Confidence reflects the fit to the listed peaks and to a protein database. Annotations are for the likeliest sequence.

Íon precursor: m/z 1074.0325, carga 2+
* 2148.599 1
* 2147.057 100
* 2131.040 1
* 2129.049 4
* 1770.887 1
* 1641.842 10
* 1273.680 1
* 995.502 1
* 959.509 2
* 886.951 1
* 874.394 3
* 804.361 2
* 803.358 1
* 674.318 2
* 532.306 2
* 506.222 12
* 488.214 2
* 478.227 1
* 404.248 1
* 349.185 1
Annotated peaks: {"y4": 404.248, "y5 +Q": 532.306, "y9": 959.509, "y12 +TVN": 1273.680, "y16": 1641.842, "y17 +E": 1770.887, "b5": 506.222, "b7 +PA": 674.318, "b8 +E": 803.358, "b9 +A": 874.394, "b5-18": 488.214, "a5": 478.227, "precursor": 2147.057}
Assignment: TGAFEPAEATVNAQDLQGSLK (prob. 90%)
Modifications: none; Calculated mass: 2146.0542 Da; Intensity explained: 92%; Backbone bonds with an ion: 8 of 20; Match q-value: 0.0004

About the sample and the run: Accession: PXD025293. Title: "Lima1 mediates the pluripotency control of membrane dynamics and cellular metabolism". The sample analysed here came from Mus musculus. Digest: trypsin. The instrument was timsTOF Pro. Peaks come from MaxQuant's processed lists, in which most multiply charged fragments are given as 1+.